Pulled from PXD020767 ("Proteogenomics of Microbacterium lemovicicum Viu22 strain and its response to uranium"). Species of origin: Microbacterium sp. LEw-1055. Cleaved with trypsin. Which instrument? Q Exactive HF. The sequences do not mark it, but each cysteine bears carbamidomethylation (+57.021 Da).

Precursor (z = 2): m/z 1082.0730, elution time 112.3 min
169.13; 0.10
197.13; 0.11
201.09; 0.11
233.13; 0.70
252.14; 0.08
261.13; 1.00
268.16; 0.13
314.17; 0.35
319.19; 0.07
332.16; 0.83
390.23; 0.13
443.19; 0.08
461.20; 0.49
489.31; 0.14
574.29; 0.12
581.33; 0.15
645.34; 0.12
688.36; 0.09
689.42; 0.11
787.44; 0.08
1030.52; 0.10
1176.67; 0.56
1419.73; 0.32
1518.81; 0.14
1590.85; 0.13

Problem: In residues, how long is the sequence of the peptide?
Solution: The peptide is 21 residues long.

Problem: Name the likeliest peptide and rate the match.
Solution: M[Oxidation]LAELAVNEPATFASLVATAK, probability 99%

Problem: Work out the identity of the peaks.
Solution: b2 at 261.13 | b3 at 332.16 | a2 at 233.13 | y12 at 1176.67 | b4 at 461.20 | internal LAE at 314.17 | y14 at 1419.73 | b6-CH4SO at 581.33 | y5 at 489.31 | y15 at 1518.81 | y4 at 390.23 | b3-CH4SO at 268.16 | b5 at 574.29 | b6 at 645.34 | internal AE at 201.09 | b2-CH4SO at 197.13 | y7 at 689.42 | b4-H2O at 443.19 | y3 at 319.19

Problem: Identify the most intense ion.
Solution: m/z 261.13, ion b2, the first 2 residues (ML), charge 1+.

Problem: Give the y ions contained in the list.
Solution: y3, y4, y5, y7, y12, y14 and y15.